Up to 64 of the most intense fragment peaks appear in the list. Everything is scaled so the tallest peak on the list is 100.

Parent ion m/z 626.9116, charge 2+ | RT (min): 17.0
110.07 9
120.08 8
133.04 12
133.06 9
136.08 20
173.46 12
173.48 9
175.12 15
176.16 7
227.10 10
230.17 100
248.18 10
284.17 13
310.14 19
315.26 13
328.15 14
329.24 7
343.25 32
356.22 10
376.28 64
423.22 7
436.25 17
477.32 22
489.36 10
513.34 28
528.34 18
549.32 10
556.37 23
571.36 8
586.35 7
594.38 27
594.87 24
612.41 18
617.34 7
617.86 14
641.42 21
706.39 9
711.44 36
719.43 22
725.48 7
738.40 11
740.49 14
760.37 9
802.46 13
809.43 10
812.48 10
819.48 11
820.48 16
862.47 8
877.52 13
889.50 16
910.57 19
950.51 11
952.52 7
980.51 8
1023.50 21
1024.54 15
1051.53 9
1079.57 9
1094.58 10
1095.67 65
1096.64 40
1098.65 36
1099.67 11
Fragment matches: 376.28 y(1) +K[TMT6plex], 513.34 y(2) +H, 612.41 y(3) +V, 725.48 y(4) +I, 910.57 y(6) +GQ, 343.25 b(1) +[TMT6plex]-L, 528.34 b(3) +GQ, 641.42 b(4) +I, 740.49 b(5) +V, 315.26 a(1), 110.07 imm(H), 230.17 whole tag
Assignment: [TMT6plex]-LGQIVHK[TMT6plex]
Chance of being right: 95%
Elemental formula: C52[13C]8H103N13[15N]2O13
Calculated monoisotopic mass: 1251.8069 Da
Error: +1.4 ppm
Share of listed intensity explained: 31%
Cleavages seen: 5 of 6
Protein match: 60S ribosomal protein L7a (CHLRE_12g529651v5, A0A2K3D4Q4)
Residues: 119-125
Species: Chlamydomonas reinhardtii
Order not fixed by the main ion series: G2-Q3

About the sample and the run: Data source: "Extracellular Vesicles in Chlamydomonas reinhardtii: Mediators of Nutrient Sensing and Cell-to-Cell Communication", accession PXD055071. The sample under study is from Chlamydomonas reinhardtii. Experimental condition: material: extracellular vesicles from culture medium. The sample was digested using trypsin. The measurements used Orbitrap Fusion as the mass spectrometer and HCD for fragmentation.